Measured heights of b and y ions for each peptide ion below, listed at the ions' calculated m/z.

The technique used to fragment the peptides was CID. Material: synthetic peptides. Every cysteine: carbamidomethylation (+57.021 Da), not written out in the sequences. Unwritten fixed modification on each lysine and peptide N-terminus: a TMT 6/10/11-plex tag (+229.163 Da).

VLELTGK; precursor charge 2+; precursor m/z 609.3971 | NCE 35
329.239	49	b1
376.276	21	y1
433.297	36	y2
442.323	33	b2
534.345	58	y3
571.365	79	b3
647.429	64	y4
684.449	40	b4
776.472	45	y5
785.497	27	b5
842.518	9	b6
889.556	100	y6

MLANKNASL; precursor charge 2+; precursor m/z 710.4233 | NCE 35
361.211	46	b1
473.780	3	y7^2
474.295	40	b2
508.820	40	b5^2
530.322	3	y8^2
545.332	30	b3
565.841	85	b6^2
601.360	91	b7^2
644.876	100	b8^2
659.375	28	b4
761.472	17	y5
875.515	39	y6
946.552	57	y7
1016.633	4	b5
1059.636	60	y8
1130.676	3	b6

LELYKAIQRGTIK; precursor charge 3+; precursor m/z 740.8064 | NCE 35
343.254	40	b1
376.276	53	y1
402.269	3	y5^2
466.298	7	y6^2
472.297	40	b2
489.360	13	y2
522.840	7	y7^2
553.355	20	b5^2
558.359	17	y8^2
585.381	20	b3
588.873	27	b6^2
590.407	13	y3
645.415	23	b7^2
647.429	53	y4
709.445	70	b8^2
748.444	10	b4
787.495	37	b9^2
803.530	7	y5
816.006	7	b10^2
818.519	37	y10^2
866.530	23	b11^2
875.061	53	y11^2
923.072	40	b12^2
931.589	43	y6
939.582	100	y12^2
1044.673	3	y7
1105.702	13	b5
1115.710	3	y8
1176.739	7	b6
1289.823	3	b7
1417.882	3	b8

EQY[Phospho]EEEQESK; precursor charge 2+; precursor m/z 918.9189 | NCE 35
359.213	53	b1
376.276	53	y1
463.308	100	y2
487.271	37	b2
489.751	5	y6^2
554.272	2	y7^2
592.350	38	y3
675.787	12	y8^2
720.409	82	y4
730.301	30	b3
739.816	10	y9^2
849.452	58	y5
859.344	62	b4
978.494	44	y6
988.386	49	b5
1107.537	18	y7
1117.429	70	b6
1245.487	34	b7
1350.566	20	y8
1374.530	55	b8
1461.562	47	b9
1478.625	5	y9

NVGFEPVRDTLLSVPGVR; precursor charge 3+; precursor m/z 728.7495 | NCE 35
331.209	2	y3
344.213	15	b1
364.227	1	y7^2
420.769	1	y8^2
428.262	22	y4
443.282	11	b2
471.293	5	y9^2
500.303	22	b3
527.330	10	y5
528.806	6	y10^2
564.822	13	b8^2
606.857	10	y11^2
614.362	28	y6
622.335	31	b9^2
647.371	22	b4
656.391	13	y12^2
672.859	12	b10^2
704.917	100	y13^2
769.438	10	y14^2
776.414	72	b5
785.943	8	b12^2
829.459	46	b13^2
840.530	10	y8
842.973	9	y15^2
871.483	33	y16^2
873.467	6	b6
878.993	31	b14^2
921.018	30	y17^2
927.520	10	b15^2
941.578	27	y9
956.031	14	b16^2
972.535	11	b7
1005.565	32	b17^2
1056.605	13	y10
1128.636	2	b8
1212.706	1	y11
1311.774	1	y12
1756.979	1	b14

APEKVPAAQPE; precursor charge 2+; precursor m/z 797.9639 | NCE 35
245.113	2	y2
301.207	4	b1
492.318	5	b5^2
527.303	2	b3
540.845	2	b6^2
576.363	7	b7^2
612.299	16	y6
647.864	2	y10^2
675.911	100	b9^2
884.561	3	b4
983.629	13	b5
1068.625	2	y8
1222.756	3	b8
1294.720	5	y10
1350.815	4	b9